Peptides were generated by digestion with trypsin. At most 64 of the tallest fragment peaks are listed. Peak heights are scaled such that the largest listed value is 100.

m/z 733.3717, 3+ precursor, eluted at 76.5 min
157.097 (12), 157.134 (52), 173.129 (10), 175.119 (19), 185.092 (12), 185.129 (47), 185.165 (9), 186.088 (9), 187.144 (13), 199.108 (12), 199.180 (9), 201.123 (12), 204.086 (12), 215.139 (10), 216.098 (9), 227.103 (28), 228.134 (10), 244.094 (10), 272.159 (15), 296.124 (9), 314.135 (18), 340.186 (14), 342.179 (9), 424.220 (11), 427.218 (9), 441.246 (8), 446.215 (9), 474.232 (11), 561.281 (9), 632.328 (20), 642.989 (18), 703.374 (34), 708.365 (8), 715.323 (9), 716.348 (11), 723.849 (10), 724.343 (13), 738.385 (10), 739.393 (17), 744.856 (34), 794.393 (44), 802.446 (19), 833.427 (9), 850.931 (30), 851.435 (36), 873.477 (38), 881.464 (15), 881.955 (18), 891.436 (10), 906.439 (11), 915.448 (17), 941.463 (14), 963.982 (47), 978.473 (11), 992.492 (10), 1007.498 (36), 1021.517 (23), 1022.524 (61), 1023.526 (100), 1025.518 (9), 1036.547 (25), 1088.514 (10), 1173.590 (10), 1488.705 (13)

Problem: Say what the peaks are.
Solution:
  175.119 y1 +R
  632.328 y5
  703.374 y6 +A
  802.446 y7 +V
  873.477 y8 +A
  1036.547 y9 +Y
  1173.590 y10 +H
  716.348 y12²⁺ +EE
  1488.705 y13 +G
  744.856 y13²⁺
  794.393 y14²⁺ +V
  850.931 y15²⁺ +I
  915.448 y16²⁺ +E
  963.982 y17²⁺ +P
  642.989 y17³⁺
  1007.498 y18²⁺ +S
  185.129 b2 +AL
  272.159 b3 +S
  1025.518 b10
  906.439 y16-H2O²⁺
  157.134 a2
  157.097 internal VG
  173.129 internal LS-CO
  185.092 internal SP
  199.108 internal PE-CO
  201.123 internal LS
  227.103 internal PE
  228.134 internal VQ
  296.124 internal SPE-H2O
  314.135 internal SPE
  340.186 internal PEI
  427.218 internal LSPE
  851.435 y15²⁺ iso1

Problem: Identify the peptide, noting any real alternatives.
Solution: ALSPEIVGEEHYAVATEVQR 99%